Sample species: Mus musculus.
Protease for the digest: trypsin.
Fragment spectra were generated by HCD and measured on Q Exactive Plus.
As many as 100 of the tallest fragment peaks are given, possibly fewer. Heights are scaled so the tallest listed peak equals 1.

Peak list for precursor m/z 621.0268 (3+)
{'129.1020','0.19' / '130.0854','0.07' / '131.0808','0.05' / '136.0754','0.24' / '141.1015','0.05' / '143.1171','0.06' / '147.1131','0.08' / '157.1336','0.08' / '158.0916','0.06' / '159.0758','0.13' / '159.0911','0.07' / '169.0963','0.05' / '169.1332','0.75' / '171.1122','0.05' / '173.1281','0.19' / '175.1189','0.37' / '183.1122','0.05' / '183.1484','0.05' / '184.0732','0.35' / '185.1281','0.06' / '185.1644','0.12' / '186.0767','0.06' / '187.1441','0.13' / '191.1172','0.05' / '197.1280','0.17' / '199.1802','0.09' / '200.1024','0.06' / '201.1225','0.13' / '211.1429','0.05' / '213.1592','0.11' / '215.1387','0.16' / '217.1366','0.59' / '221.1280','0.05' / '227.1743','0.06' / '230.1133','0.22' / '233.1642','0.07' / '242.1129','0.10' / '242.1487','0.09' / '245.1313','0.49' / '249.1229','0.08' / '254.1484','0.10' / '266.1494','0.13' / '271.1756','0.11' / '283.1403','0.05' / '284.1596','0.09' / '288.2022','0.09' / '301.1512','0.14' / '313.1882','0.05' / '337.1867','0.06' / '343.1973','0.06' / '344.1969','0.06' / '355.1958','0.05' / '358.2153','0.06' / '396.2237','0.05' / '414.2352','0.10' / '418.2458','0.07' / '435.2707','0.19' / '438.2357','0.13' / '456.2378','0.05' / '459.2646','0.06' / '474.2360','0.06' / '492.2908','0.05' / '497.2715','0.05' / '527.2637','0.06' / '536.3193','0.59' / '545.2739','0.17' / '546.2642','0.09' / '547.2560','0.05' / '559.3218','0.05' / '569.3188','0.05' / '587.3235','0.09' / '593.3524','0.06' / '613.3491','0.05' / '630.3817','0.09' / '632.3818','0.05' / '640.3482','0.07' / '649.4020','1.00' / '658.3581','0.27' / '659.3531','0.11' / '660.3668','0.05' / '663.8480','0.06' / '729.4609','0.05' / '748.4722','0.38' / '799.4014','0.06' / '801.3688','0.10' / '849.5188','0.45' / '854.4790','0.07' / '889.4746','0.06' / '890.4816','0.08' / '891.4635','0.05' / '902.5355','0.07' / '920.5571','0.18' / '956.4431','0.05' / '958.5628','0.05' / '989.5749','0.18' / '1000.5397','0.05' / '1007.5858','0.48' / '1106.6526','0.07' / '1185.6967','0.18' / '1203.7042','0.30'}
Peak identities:
m/z 649.40: y5
m/z 169.13: internal-PV-28
m/z 217.14: a2
m/z 536.32: y4
m/z 245.13: b2
m/z 1007.59: y9
m/z 849.52: y7
m/z 748.47: y6
m/z 175.12: y1
m/z 1203.70: y11
m/z 658.36: b7
m/z 230.11: internal-TGA
m/z 173.13: internal-TV-28
m/z 435.27: y3
m/z 1185.70: y11-18
m/z 920.56: y8
m/z 989.57: y9-18
m/z 197.13: internal-PV
m/z 215.14: internal-IT
m/z 301.15: internal-TGAA
m/z 159.08: internal-TG
m/z 187.14: internal-IT-28
m/z 266.15: internal-PVS-18
m/z 201.12: internal-TV
m/z 185.16: internal-VL-28
m/z 271.18: y2-17
m/z 213.16: internal-VL
m/z 288.20: y2
m/z 284.16: internal-PVS
m/z 587.32: b6
m/z 249.12: internal-TF
m/z 1106.65: y10
m/z 854.48: b9
m/z 640.35: b7-18
m/z 418.25: y3-17
m/z 593.35: y11-18^2
m/z 158.09: y1-17
m/z 358.22: b3
m/z 200.10: internal-GAA
m/z 459.26: b4
m/z 343.20: internal-ITGA
m/z 131.08: internal-TG-28
m/z 355.20: internal-APVS
m/z 221.13: internal-TF-28
m/z 632.38: y5-17
m/z 183.11: internal-TV-18
m/z 169.10: internal-AP
m/z 141.10: internal-AP-28
Candidate: LMITGAAPVSATVLTFLR
Chance of being right: 0.99
Not ruled out: nothing close
Molecular formula: C85H145N21O23S
Calculated mass: 1860.0543 Da
Intensity explained: 70%
Bond coverage: 15 of 17
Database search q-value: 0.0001
Protein match: Long-chain-fatty-acid--CoA ligase 1 (Acsl1, P41216)
Residues: 431-448
Observed mass: 1860.059 Da
Stretches of unproven order: L1-M2, G5-A6